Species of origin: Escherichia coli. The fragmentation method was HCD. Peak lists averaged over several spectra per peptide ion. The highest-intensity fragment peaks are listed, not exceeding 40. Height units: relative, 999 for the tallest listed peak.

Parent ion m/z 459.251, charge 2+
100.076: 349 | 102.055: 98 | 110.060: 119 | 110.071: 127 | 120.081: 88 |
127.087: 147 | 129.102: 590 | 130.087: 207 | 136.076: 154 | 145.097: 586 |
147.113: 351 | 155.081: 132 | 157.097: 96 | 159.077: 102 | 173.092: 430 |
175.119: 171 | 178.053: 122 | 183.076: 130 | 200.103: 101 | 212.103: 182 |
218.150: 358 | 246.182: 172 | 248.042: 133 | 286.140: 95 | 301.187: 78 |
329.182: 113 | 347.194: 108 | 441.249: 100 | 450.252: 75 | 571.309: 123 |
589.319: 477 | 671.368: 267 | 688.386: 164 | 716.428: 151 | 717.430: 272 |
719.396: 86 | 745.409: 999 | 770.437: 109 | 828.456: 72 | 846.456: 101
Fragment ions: y(1) = 147.113, y(2) = 218.150, y(3) = 347.194, y(5) = 589.319, y(6) = 688.386, y(7) = 745.409, y(8) = 846.456, b(2) = 173.092, b(4) = 329.182, b(6) = 571.309, y(1)-H2O = 129.102, y(1)-NH3 = 130.087, y(6)-NH3 = 671.368, b(2)-H2O = 155.081, b(3)-H2O = 212.103, a(2) = 145.097, a(4) = 301.187, internal-GV = 157.097, internal-TG = 159.077, internal-GVE = 286.140, imm E = 102.055
Sequences that fit: {"ATGVELEAK": "99%"}
Modified residues: none
Theoretical neutral mass: 916.4866 Da
Explained intensity: 68%
Bonds covered: 7 of 8
Order taken from the database: E5-L6